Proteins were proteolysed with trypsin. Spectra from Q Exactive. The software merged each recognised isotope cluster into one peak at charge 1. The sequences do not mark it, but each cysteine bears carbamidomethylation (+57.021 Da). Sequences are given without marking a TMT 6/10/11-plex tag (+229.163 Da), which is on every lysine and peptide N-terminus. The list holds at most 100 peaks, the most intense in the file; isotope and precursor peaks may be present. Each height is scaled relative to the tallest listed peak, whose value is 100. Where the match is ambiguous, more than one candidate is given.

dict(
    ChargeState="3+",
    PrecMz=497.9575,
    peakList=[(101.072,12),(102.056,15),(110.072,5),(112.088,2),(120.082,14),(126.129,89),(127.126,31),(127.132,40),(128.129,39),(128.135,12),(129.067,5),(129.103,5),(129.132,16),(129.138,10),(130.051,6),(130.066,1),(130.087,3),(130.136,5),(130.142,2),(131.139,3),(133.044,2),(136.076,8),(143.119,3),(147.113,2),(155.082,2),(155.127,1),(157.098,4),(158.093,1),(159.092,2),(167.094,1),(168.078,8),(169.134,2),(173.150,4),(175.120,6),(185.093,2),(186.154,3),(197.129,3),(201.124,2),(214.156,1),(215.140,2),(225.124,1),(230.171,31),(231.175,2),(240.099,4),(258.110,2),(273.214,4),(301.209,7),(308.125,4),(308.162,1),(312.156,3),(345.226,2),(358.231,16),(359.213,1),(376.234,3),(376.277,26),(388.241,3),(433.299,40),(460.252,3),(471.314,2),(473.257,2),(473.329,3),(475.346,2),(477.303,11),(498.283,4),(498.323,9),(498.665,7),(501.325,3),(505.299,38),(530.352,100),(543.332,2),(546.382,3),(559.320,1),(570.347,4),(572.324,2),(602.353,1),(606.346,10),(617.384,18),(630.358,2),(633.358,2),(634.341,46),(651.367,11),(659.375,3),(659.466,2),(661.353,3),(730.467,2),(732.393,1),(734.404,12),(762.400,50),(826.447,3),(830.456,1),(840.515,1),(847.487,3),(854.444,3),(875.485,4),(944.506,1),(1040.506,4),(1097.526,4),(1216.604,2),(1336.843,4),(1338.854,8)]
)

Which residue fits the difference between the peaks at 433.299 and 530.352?
A residue mass of 97.053, that of proline (P), matches the observed gap of 97.053.

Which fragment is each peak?
y1 +K	376.277
y2 +G	433.299
y3 +P	530.352
y4 +S	617.384
y5 +L	730.467
b1 +A	301.209
b2 +G	358.231
b3 +F	505.299
b4 +E	634.341
b5 +Q	762.400
b6 +L	875.485
y6-18	840.515
b7-18	944.506
a1	273.214
a3	477.303
a4	606.346
a5	734.404
a6	847.487
internal PG	155.082
internal SP-28	157.098
internal SP	185.093
internal LS	201.124
internal EQ-18	240.099
internal EQ	258.110
imm. Q	101.072
imm. E	102.056
imm. F	120.082
intact tag	230.171
reporter	126.129
reporter	127.126
reporter	127.132
reporter	128.129
reporter	128.135
reporter	129.132
reporter	129.138
reporter	130.136
reporter	130.142
reporter	131.139
intact tag+i	231.175

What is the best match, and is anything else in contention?
* AGFEQLSPGK - almost certain, 99%

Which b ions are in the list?
b1, b2, b3, b4, b5 and b6.

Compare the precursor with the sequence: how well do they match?
The theoretical value, m/z 497.9572, yields a relative error of +0.5 ppm.

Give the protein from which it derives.
Cytochrome c1 (qcrC, Q0K6A7), residues 180 to 189.

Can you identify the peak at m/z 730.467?
The ion y5 accounts for m/z 730.467: the last 5 residues (LSPGK), charge 1+.